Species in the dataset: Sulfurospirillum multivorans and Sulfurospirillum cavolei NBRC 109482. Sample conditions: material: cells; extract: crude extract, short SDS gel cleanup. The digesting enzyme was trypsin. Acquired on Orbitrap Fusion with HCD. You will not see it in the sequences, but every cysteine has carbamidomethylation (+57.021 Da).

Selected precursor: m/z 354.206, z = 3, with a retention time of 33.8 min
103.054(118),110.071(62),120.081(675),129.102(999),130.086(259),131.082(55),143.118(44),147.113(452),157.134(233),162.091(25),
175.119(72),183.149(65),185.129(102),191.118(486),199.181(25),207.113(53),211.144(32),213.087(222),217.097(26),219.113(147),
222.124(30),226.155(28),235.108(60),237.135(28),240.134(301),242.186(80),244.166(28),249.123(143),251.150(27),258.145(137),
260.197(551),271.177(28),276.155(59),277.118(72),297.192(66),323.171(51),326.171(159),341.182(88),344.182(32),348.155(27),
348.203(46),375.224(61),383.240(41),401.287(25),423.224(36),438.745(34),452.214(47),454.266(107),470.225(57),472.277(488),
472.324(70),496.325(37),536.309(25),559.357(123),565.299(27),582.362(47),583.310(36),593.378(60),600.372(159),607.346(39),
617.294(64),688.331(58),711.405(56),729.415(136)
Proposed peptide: IAFEKPDLK 99%
Molecular formula: C50H81N11O14 | Calculated mass: 1059.5964 Da | From protein: AAA family ATPASE (SMUL_0194, A0AA86AJ31) | Position in protein: 488-496 | Protein's organism: Sulfurospirillum multivorans
Peak identities:
103.054(118) "unassigned",110.071(62) "unassigned",120.081(675) "imm F",129.102(999) "y1-H2O",130.086(259) "y1-NH3",131.082(55) "unassigned",143.118(44) "unassigned",147.113(452) "y1",157.134(233) "a2",162.091(25) "unassigned",
175.119(72) "unassigned",183.149(65) "unassigned",185.129(102) "b2",191.118(486) "internal AF-CO",199.181(25) "unassigned",207.113(53) "unassigned",211.144(32) "unassigned",213.087(222) "internal PD",217.097(26) "unassigned",219.113(147) "internal AF",
222.124(30) "unassigned",226.155(28) "internal KP",235.108(60) "unassigned",237.135(28) "unassigned",240.134(301) "internal EK-H2O",242.186(80) "y2-H2O",244.166(28) "unassigned",249.123(143) "internal FE-CO",251.150(27) "unassigned",258.145(137) "internal EK",
260.197(551) "y2",271.177(28) "unassigned",276.155(59) "unassigned",277.118(72) "internal FE",297.192(66) "unassigned",323.171(51) "unassigned",326.171(159) "internal PDL",341.182(88) "internal KPD",344.182(32) "unassigned",348.155(27) "internal AFE",
348.203(46) "parent-H2O+++",375.224(61) "y3",383.240(41) "unassigned",401.287(25) "unassigned",423.224(36) "unassigned",438.745(34) "y7++",452.214(47) "unassigned",454.266(107) "y4-H2O",470.225(57) "internal EKPD",472.277(488) "y4",
472.324(70) "unassigned",496.325(37) "unassigned",536.309(25) "unassigned",559.357(123) "unassigned",565.299(27) "unassigned",582.362(47) "y5-H2O",583.310(36) "unassigned",593.378(60) "unassigned",600.372(159) "y5",607.346(39) "unassigned",
617.294(64) "unassigned",688.331(58) "unassigned",711.405(56) "y6-H2O",729.415(136) "y6"